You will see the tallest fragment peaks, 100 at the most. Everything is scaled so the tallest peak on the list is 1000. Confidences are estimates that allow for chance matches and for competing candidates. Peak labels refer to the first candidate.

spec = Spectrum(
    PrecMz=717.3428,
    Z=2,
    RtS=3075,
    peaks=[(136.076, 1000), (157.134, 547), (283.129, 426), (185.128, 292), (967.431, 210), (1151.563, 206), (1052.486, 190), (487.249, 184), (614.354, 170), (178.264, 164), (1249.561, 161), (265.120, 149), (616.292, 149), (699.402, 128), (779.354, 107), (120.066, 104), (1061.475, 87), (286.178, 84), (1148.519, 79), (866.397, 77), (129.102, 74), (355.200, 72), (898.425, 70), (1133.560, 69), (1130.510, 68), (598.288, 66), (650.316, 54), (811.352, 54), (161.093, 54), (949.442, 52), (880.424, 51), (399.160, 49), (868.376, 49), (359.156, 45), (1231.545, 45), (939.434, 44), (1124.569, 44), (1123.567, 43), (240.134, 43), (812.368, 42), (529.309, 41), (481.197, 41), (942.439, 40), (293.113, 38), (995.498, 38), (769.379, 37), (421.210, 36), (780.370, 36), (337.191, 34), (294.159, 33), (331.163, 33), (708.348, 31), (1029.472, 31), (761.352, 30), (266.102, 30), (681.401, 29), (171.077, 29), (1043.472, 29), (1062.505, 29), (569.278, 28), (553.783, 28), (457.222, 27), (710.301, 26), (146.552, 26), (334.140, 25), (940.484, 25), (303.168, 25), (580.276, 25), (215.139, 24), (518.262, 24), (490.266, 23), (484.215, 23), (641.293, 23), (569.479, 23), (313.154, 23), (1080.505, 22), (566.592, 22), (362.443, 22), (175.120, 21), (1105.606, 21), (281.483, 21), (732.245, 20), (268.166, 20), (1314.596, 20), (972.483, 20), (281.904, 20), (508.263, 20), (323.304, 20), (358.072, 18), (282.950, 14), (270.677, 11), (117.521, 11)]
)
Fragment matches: 136.076 -> imm(Y), 157.134 -> a2, 283.129 -> y2, 185.128 -> b2, 1151.563 -> b11, 1052.486 -> b10, 1249.561 -> y11, 265.120 -> y2-H2O, 120.066 -> y1, 1061.475 -> y9, 286.178 -> b3, 1148.519 -> y10, 355.200 -> b4-H2O, 898.425 -> y8, 1133.560 -> b11-H2O, 1130.510 -> y10-H2O, 880.424 -> b8, 359.156 -> SDGV internal, 1231.545 -> y11-H2O, 1124.569 -> a11 isotope, 1123.567 -> a11, 481.197 -> TSYE internal, 293.113 -> YE internal, 769.379 -> y7, 421.210 -> y4-H2O, 331.163 -> KSD internal, 708.348 -> precursor-H2O²⁺, 1043.472 -> y9-H2O, 215.139 -> IT internal, 518.262 -> b5-H2O, 313.154 -> KSD-H2O internal, 268.166 -> b3-H2O, 1314.596 -> b12
Match: AITSYEKSDGVYT (99%)
Modifications: none
Formula: C63H96N14O24
Calculated mass: 1432.6722 Da
Error: -0.8 ppm
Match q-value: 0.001
Protein match: High affinity immunoglobulin epsilon receptor subunit gamma (FCER1G, P30273)

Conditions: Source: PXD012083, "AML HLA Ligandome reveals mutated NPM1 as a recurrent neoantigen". Species: Homo sapiens. The sample: clinical group: acute myeloid leukemia; extract: HLA-bound peptides (immunoprecipitation). Enzyme field: none; sample not digested. Fragmentation was carried out by HCD.